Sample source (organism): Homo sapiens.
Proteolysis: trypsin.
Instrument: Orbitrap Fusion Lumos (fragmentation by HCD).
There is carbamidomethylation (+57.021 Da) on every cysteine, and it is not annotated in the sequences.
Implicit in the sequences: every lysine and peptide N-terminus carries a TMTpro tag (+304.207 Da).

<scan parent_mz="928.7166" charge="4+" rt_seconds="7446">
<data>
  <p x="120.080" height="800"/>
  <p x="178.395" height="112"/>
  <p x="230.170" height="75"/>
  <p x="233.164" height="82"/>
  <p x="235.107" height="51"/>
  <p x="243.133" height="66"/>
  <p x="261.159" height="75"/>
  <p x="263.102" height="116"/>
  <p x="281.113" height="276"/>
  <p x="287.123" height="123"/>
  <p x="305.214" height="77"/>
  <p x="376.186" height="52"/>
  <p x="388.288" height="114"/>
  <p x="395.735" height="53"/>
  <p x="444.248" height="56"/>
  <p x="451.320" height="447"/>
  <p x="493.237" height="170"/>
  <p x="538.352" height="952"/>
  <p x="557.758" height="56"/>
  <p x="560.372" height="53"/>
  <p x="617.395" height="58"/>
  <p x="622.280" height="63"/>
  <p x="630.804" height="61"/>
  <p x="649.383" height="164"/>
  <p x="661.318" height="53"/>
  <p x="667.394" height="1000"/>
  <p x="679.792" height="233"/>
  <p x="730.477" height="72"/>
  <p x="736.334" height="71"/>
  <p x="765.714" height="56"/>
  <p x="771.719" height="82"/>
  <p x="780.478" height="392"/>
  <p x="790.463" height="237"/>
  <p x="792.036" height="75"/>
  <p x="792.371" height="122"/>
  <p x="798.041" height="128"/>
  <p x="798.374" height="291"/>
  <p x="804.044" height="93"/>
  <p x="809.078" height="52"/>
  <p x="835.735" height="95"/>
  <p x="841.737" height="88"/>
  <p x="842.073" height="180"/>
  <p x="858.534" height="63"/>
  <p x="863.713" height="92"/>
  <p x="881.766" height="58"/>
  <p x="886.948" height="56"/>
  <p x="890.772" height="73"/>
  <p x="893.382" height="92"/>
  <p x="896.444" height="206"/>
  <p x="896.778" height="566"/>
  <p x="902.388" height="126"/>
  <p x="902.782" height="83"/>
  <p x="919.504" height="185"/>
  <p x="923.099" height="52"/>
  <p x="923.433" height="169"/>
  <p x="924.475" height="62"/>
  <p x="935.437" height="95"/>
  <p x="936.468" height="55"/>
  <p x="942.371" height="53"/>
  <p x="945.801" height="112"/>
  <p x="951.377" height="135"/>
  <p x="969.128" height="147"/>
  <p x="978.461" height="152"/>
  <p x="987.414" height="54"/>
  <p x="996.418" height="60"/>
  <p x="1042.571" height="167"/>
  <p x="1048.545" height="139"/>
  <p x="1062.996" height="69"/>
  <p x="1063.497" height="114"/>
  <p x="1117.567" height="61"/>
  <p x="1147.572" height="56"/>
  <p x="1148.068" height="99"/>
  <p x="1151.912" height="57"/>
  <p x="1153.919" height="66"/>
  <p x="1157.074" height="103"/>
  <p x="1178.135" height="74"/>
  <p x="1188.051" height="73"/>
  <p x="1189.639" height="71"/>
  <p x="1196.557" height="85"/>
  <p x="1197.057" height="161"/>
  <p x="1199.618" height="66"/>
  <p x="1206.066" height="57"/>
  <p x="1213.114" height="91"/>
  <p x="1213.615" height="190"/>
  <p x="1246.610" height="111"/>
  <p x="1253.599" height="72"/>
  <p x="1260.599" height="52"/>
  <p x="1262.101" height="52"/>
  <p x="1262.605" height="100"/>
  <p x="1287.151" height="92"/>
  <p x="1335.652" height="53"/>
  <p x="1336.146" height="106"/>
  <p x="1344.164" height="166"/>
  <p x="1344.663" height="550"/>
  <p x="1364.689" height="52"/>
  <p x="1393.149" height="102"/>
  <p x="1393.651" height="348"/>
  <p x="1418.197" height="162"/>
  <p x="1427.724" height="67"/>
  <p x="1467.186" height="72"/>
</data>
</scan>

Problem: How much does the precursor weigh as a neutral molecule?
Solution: First m/z − 1.00728, then × 4: 3710.837 Da.

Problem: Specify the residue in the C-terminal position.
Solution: K (lysine).

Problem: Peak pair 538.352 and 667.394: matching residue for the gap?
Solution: The gap is 129.042, which matches glutamate (E), residue mass 129.043.

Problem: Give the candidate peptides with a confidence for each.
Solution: IRS[+79.9663]EDEEDLGNARPSAPSTLFDFLESK
Confidence in the match: very high
Could also be: none

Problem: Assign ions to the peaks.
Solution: 451.320 (y1); 538.352 (y2); 667.394 (y3); 780.478 (y4); 1042.571 (y6); 1189.639 (y7); 493.237 (b5^2); 557.758 (b6^2); 622.280 (b7^2); 679.792 (b8^2); 736.334 (b9^2); 935.437 (b13^2); 1062.996 (b16^2); 804.044 (b19^3); 1262.101 (b20^2); 841.737 (b20^3); 1393.149 (b22^2); 649.383 (y3-18); 444.248 (b5-98^2); 1260.599 (b8-98); 630.804 (b8-98^2); 1196.557 (b19-18^2); 1197.057 (b19-17^2); 1213.114 (b20-98^2); 1253.599 (b20-17^2); 1344.164 (b22-98^2); 233.164 (LF-28 internal); 235.107 (FD-28 internal); 243.133 (LE internal); 261.159 (LF internal); 263.102 (FD internal); 376.186 (LFD internal); 661.318 (PSTLFD internal); 120.080 (immonium F); 305.214 (cleaved tag); 842.073 (b20^3 isotope); 1063.497 (b16^2 isotope); 1213.615 (b20-98^2 isotope); 1262.605 (b20^2 isotope)

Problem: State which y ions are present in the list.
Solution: y1, y2, y3, y4, y6 and y7.